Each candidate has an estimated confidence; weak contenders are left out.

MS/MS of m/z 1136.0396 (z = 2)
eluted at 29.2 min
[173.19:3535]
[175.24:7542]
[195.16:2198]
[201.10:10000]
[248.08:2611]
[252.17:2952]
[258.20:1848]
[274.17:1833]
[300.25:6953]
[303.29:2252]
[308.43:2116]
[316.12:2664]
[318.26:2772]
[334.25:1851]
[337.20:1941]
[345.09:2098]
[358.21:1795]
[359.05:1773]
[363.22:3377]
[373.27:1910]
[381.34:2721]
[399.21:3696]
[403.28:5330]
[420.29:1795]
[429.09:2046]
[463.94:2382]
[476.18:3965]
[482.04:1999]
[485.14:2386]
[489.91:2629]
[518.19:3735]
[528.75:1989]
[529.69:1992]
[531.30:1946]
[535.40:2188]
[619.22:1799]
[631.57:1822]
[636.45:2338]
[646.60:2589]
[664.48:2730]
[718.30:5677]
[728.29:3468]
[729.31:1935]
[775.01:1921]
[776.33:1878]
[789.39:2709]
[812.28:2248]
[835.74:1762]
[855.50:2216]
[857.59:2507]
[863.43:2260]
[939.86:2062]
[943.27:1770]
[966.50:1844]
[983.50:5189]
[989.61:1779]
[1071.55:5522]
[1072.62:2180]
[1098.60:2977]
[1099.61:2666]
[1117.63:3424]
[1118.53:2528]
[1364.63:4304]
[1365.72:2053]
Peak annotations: 175.24 is y1+ | 403.28 is y3+ | 518.19 is y4+ | 631.57 is y5+ | 718.30 is y6+ | 855.50 is y7+ | 983.50 is y8+ | 1098.60 is y9+ | 1364.63 is y11+ | 201.10 is b2+ | 300.25 is b3+ | 399.21 is b4+ | 664.48 is b6+ | 966.50 is y8-NH3+ | 381.34 is b4-H2O+ | 173.19 is a2+ | 636.45 is a6+ | 1365.72 is y11+ iso1
What it could be: {"SLVVQHNEHEDQHSLDLDR": "99%"}
Intensity explained: 41%; Bond coverage: 13 of 18; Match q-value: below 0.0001; Taxon: Homo sapiens; Residues the ladder does not order: S1-L2, Q5-H6, N7-E8, H9-E10, L17-D18

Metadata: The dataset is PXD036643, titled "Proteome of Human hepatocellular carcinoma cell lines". The sample derives from Homo sapiens. Proteomic profiling of nine commonly used hepatocellular carcinoma cell lines, with each cell line's digest fractionated by high-pH reversed-phase chromatography into six fractions and analysed by data-dependent LC-MS/MS. The aim is a proteome overview of the cell lines and a spectral library for DIA quantification. The runs here are the six fractions of one replicate of the HCCLM3 cell line. Sample details: run type: fraction series; strain: HCCLM3; material: cultured cells; health: hepatocellular carcinoma; medium: DMEM with 10% fetal bovine serum; extract: whole-cell lysate tryptic peptides, high-pH reversed-phase fractionated; fraction: 1. enzyme=trypsin. Instrument and fragmentation method: Q Exactive HF, HCD. Fragment m/z values are accurate only to about 0.5.